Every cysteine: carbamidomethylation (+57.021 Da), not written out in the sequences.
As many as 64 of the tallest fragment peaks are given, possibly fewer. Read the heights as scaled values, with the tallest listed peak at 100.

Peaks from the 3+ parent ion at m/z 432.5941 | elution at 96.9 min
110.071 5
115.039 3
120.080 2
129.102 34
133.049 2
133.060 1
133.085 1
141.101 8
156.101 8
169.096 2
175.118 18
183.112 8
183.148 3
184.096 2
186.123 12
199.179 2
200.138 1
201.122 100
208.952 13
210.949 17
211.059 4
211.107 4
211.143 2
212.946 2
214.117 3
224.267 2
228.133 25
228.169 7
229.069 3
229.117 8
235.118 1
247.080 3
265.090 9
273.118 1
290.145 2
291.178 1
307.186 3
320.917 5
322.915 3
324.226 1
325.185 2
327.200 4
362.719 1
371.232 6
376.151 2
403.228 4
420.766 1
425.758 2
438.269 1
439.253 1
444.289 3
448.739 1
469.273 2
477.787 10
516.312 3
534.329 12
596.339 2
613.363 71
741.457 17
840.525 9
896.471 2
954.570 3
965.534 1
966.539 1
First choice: DIINVKPLIDR
P(correct): 0.99
PTMs: none
Calculated monoisotopic mass: 1294.7609 Da
Precursor mass error: -0.3 ppm
Backbone bonds with an ion: 9 of 10
Precursor neutral mass: 1294.760 Da
Order not shown by the fragments: D1-I2
Peak annotations:
  175.118 y1
  290.145 y2
  403.228 y3
  516.312 y4
  613.363 y5
  307.186 y5++
  741.457 y6
  371.232 y6++
  840.525 y7
  420.766 y7++
  954.570 y8
  477.787 y8++
  534.329 y9++
  229.117 b2
  273.118 y2-NH3
  596.339 y5-NH3
  362.719 y6-NH3++
  469.273 y8-NH3++
  211.107 b2-H2O
  438.269 b8-H2O++
  201.122 a2
  183.148 int PL-CO
  186.123 int NV-CO
  200.138 int IN-CO
  211.143 int PL
  214.117 int NV
  228.133 int IN
  228.169 int VK
  324.226 int PLI
  327.200 int INV
  439.253 int PLID

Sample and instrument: Sample details: organism: Arabidopsis thaliana; strain: Col-0; material: purified chloroplasts from rosette leaves; time: about 9 weeks after sowing; medium: potting mix, short day (10 h light); extract: PreOmics iST lysis, S-trap tryptic digest. Protease for the digest: trypsin. Measured on Q Exactive HF (HCD).